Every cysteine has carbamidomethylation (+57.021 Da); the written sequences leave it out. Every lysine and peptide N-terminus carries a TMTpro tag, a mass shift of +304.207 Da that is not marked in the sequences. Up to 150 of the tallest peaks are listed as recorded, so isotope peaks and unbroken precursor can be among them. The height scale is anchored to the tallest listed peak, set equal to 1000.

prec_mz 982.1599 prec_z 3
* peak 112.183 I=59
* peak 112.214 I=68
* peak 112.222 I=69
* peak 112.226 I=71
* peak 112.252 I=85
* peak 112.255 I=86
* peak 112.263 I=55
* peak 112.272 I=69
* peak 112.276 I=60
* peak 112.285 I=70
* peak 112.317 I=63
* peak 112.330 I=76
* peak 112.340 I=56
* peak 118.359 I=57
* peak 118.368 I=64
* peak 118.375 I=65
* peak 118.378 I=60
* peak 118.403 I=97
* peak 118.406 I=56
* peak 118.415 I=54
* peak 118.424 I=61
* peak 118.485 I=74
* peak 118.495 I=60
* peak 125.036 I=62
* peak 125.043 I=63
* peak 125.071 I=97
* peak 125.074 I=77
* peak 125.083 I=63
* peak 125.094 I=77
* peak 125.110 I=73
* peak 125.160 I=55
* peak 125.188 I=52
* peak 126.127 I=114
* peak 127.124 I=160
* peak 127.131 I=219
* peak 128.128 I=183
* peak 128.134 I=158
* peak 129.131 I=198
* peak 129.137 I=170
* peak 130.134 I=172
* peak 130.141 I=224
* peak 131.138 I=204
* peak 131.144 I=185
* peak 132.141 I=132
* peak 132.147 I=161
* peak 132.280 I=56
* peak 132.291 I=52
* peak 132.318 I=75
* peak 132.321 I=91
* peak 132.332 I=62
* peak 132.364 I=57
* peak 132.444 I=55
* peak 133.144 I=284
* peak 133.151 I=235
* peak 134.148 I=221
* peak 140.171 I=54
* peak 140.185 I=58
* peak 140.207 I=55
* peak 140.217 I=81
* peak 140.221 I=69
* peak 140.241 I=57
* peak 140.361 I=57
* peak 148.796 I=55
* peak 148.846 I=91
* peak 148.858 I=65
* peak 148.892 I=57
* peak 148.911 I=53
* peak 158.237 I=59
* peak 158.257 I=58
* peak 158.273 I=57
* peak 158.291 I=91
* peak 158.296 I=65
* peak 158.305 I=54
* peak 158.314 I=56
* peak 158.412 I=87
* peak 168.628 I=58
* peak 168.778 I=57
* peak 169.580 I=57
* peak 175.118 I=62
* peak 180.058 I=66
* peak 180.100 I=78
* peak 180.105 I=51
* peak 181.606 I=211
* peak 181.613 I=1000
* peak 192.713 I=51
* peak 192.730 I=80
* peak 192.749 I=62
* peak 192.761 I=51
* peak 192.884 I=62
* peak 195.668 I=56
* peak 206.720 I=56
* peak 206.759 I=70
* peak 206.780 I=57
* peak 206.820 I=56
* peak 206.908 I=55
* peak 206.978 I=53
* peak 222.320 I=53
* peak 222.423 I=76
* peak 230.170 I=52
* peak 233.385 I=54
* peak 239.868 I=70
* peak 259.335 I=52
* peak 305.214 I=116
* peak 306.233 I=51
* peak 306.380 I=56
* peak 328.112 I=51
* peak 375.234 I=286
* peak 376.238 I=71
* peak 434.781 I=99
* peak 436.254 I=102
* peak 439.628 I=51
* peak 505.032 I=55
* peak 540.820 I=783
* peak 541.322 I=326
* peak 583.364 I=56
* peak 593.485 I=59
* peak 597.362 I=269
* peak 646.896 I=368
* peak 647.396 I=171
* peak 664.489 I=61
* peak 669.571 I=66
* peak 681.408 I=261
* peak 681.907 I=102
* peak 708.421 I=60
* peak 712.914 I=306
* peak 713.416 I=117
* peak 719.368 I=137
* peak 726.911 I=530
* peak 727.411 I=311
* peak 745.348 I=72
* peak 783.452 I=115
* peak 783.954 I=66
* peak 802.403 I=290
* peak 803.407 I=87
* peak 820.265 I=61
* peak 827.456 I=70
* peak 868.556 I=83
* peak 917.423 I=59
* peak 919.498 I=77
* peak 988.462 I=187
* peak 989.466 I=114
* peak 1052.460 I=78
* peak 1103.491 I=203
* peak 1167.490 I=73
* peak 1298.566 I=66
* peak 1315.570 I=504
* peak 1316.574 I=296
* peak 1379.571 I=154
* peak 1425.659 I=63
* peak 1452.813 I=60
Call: MKPDIVCIPDDADM(+15.99)GTADSLR, 0.99
Share of listed intensity explained: 52%; From protein: Translation initiation factor eIF2B subunit gamma (EIF2B3, Q9NR50); Residues whose order the peaks leave open: P3-D4, P9-D10, A12-M14, G15-D18, S19-L20
Fragment annotation:
  126.127 reporter ion
  127.124 reporter ion
  127.131 reporter ion
  128.128 reporter ion
  128.134 reporter ion
  129.131 reporter ion
  129.137 reporter ion
  130.134 reporter ion
  130.141 reporter ion
  131.138 reporter ion
  131.144 reporter ion
  132.141 reporter ion
  132.147 reporter ion
  133.144 reporter ion
  133.151 reporter ion
  134.148 reporter ion
  175.118 y1
  305.214 whole tag
  328.112 int(PDD)
  375.234 y3
  376.238 y3 M+1
  434.781 b2++
  436.254 b1
  540.820 b4++
  541.322 b4++ M+1
  597.362 b5++
  646.896 b6++
  647.396 b6++ M+1
  719.368 y7
  726.911 b7++
  727.411 b7++ M+1
  783.452 b8++
  783.954 b8++ M+1
  802.403 y8-CH4SO
  803.407 y8-CH4SO M+1
  868.556 b2
  917.423 y9-CH4SO
  988.462 y10-CH4SO
  989.466 y10-CH4SO M+1
  1052.460 y10
  1103.491 y11-CH4SO
  1167.490 y11
  1315.570 y13-CH4SO
  1316.574 y13-CH4SO M+1
  1379.571 y13
  1452.813 b7

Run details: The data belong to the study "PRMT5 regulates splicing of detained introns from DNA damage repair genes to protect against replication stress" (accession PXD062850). The biological source of the sample is Homo sapiens. The sample: material: Merkel cell carcinoma cells. Digested with trypsin. Spectra from Orbitrap Eclipse, fragmentation method HCD.